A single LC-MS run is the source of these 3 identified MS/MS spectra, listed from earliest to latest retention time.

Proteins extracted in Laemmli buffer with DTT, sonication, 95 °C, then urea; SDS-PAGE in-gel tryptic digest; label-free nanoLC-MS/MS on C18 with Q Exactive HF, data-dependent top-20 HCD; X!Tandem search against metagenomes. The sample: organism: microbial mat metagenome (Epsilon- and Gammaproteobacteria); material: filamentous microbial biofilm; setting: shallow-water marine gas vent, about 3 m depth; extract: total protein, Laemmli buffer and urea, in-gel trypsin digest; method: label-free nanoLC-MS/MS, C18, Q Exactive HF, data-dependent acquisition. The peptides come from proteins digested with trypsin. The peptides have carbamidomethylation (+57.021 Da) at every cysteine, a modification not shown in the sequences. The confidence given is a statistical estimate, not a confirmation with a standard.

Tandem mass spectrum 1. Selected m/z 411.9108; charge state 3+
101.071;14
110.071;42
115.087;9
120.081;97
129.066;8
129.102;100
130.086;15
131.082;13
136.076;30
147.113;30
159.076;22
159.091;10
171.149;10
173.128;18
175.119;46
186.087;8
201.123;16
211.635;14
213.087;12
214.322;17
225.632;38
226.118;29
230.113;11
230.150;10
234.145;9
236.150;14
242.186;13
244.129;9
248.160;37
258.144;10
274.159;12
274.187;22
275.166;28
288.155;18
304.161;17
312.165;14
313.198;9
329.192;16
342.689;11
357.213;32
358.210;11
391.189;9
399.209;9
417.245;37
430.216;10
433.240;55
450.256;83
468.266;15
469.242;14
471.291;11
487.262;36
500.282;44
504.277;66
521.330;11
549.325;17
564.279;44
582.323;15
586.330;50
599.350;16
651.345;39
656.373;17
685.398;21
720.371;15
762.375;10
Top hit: RGVHVVVGTPGR [near certain, 98%]
Ion assignments: 175.119 [y1]; 329.192 [y3]; 487.262 [y5]; 586.330 [y6]; 685.398 [y7]; 313.198 [b3]; 450.256 [b4]; 225.632 [b4(2+)]; 549.325 [b5]; 275.166 [b5(2+)]; 312.165 [y3-17]; 521.330 [a5]; 258.144 [int. VGT]; 357.213 [int. VVGT]; 110.071 [imm. H]

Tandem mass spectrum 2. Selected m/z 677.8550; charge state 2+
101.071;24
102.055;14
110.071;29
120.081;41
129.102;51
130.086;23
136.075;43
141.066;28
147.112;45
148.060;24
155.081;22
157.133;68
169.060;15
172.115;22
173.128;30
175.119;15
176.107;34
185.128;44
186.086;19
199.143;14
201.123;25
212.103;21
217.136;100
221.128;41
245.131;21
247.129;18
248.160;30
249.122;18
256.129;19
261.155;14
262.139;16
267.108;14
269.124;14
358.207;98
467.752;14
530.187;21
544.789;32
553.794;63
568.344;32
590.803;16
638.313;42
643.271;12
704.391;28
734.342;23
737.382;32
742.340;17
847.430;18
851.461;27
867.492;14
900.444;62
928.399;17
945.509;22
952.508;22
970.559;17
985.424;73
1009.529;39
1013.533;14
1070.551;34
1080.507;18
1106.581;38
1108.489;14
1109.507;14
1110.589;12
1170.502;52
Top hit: FTPGTFTNQITK [near certain, 98%]
Ion assignments: 147.112 [y1]; 248.160 [y2]; 704.391 [y6]; 851.461 [y7]; 952.508 [y8]; 1009.529 [y9]; 1106.581 [y10]; 553.794 [y10(2+)]; 249.122 [b2]; 129.102 [y1-18]; 130.086 [y1-17]; 467.752 [y8-18(2+)]; 544.789 [y10-18(2+)]; 221.128 [a2]; 256.129 [int. TPG]; 101.071 [imm. Q]; 120.081 [imm. F]

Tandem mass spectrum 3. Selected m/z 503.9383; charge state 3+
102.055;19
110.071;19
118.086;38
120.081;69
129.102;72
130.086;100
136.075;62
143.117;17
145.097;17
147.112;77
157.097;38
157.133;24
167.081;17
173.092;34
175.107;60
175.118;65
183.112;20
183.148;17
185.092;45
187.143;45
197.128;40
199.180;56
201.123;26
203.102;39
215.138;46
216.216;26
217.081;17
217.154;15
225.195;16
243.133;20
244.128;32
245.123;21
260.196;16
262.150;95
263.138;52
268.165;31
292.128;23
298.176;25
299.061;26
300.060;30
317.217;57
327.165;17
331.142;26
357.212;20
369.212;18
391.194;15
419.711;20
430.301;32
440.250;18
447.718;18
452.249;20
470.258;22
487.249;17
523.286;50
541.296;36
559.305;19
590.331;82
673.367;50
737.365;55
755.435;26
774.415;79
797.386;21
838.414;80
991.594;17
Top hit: TTLTAAITM[Oxidation]CLGLK [near certain, 99%]
Ion assignments: 147.112 [y1]; 260.196 [y2]; 317.217 [y3]; 430.301 [y4]; 590.331 [y5]; 737.365 [y6]; 838.414 [y7]; 419.711 [y7(2+)]; 203.102 [b2]; 559.305 [b6]; 129.102 [y1-18]; 130.086 [y1-17]; 673.367 [y6-64]; 774.415 [y7-64]; 185.092 [b2-18]; 298.176 [b3-18]; 470.258 [b5-18]; 541.296 [b6-18]; 175.107 [a2]; 244.128 [int. TAA]; 331.142 [int. CLG]; 357.212 [int. LTAA]